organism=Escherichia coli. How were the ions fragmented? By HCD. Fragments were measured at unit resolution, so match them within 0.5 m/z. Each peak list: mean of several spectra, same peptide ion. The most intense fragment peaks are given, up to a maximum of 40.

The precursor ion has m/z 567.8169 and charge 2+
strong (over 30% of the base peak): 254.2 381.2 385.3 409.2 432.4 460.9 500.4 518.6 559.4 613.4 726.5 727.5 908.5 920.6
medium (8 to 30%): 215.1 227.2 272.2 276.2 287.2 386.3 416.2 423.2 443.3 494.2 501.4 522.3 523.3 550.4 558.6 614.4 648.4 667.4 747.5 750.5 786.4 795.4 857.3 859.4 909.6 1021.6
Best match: VDGHLLDLPR
ID confidence: confident
Mods: none; Calculated monoisotopic mass: 1133.6193 Da; Share of listed intensity explained: 58%; Cleavages seen: 6 of 9; Source protein: Zinc chaperone YeiR (yeiR, P33030); Location: 186-195; Species: Escherichia coli
Fragment annotation: {"215.1": "b2", "254.2": "y2-H2O or b3-H2O", "272.2": "b3 or y2", "385.3": "y3", "386.3": "y3 isotope", "409.2": "b4", "432.4": "y7++ or b8++", "460.9": "y8++", "500.4": "y4", "518.6": "y9++", "522.3": "b5", "613.4": "y5", "614.4": "y5 isotope", "726.5": "y6", "727.5": "y6 isotope", "750.5": "b7", "920.6": "y8"}